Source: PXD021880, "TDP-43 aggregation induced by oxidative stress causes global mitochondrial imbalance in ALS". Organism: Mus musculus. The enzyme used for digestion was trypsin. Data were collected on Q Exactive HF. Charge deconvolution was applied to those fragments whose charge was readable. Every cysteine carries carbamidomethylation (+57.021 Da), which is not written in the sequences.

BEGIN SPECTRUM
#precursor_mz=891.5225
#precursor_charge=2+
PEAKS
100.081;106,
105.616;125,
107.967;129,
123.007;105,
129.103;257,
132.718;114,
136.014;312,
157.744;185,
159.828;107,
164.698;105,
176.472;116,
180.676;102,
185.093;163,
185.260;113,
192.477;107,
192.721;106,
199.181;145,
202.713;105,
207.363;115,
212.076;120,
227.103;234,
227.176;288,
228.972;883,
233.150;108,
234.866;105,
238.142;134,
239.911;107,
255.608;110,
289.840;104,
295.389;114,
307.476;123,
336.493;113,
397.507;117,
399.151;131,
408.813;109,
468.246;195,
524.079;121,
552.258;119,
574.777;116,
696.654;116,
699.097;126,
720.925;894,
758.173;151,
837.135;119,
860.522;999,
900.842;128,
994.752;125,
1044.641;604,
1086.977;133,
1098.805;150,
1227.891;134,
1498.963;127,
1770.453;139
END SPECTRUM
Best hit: ILDPEGLALGAVIASSKK, 0.60
Precursor neutral mass: 1781.030 Da
Explained peaks: y9 860.522, y15(2+) 720.925, y11 1044.641, b2 227.176, y1-H2O 129.103, internal-PEGLA 468.246, a2 199.181, internal-DPEG 399.151